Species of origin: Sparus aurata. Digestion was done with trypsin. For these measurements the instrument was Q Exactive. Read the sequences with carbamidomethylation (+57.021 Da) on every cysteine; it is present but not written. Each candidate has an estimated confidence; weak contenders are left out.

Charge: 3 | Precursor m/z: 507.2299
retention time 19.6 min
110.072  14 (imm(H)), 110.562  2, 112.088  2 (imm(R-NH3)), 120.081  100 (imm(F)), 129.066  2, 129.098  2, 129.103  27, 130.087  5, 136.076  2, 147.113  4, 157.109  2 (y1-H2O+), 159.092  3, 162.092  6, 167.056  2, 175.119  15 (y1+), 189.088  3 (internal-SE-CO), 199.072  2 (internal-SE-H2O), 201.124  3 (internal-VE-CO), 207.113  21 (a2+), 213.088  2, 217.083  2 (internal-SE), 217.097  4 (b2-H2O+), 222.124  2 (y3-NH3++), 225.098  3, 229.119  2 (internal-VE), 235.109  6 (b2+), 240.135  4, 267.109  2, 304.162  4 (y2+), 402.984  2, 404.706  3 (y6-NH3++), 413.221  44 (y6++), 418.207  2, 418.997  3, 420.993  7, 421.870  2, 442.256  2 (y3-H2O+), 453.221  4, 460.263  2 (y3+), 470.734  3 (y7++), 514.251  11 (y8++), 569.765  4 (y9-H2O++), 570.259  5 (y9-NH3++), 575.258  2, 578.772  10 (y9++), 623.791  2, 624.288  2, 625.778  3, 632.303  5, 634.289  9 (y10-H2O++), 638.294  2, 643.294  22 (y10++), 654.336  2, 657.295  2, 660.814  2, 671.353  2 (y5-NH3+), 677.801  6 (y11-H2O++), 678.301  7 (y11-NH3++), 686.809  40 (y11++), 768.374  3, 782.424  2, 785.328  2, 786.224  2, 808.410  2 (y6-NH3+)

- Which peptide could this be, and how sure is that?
  FSEESDHVERER [firm]

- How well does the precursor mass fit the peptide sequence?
  That is an error of -1.3 ppm, since the calculated m/z is 507.2306.

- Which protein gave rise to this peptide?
  Hemopexin (hpxa, A0A671W147), residues 224 to 235; number of other genes with the same peptide: 1.